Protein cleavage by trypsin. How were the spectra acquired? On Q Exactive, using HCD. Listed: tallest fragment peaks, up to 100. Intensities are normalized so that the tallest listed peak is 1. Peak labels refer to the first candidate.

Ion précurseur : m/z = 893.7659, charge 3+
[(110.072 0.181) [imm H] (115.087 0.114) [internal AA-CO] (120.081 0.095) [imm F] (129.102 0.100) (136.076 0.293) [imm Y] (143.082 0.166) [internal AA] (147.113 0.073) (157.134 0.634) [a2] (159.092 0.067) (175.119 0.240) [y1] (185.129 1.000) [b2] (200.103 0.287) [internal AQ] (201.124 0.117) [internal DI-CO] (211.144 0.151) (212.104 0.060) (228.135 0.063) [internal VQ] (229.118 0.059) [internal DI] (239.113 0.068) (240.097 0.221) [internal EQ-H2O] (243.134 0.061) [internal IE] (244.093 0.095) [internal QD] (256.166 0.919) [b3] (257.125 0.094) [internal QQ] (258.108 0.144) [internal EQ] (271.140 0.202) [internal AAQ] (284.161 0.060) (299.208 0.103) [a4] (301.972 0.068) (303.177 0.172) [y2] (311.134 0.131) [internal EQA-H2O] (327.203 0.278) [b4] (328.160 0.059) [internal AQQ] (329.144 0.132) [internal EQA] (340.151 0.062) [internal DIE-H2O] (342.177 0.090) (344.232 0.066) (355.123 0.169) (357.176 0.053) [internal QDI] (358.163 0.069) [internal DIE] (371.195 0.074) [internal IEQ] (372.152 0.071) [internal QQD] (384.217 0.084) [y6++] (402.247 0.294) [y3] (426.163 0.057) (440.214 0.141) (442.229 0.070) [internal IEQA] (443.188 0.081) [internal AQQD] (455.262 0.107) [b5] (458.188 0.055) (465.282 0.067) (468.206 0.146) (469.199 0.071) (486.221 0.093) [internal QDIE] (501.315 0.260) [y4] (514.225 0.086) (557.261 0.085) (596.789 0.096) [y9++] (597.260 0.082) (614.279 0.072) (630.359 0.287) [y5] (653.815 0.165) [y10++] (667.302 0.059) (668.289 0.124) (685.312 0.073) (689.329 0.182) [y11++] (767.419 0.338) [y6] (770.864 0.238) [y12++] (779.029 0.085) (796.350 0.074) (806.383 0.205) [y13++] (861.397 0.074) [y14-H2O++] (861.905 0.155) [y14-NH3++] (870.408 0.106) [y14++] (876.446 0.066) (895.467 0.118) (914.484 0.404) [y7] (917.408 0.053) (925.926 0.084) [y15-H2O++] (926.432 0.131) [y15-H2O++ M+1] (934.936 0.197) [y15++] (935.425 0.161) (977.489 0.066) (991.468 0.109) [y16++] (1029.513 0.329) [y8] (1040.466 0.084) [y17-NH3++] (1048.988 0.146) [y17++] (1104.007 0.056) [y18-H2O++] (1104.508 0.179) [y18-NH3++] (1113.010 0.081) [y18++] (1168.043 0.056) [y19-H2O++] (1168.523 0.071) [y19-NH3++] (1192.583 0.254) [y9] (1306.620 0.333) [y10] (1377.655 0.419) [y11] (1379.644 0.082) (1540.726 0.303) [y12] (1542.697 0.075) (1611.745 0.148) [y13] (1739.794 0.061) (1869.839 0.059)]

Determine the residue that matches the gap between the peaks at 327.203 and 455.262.
The spacing comes out at 128.059. That corresponds to glutamine (Q), residue mass 128.059.

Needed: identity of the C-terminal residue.
Arginine (R)

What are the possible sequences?
ALAAQQDIEQAYANYDFHEVVQR
Est. probability: 99%

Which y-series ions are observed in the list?
y1, y2, y3, y4, y5, y6, y7, y8, y9, y10, y11, y12, y13, y14, y15, y16, y17 and y18.

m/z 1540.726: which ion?
m/z 1540.726 is due to y12, that is, the last 12 residues (YANYDFHEVVQR), charge 1+.

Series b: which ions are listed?
b2, b3, b4 and b5.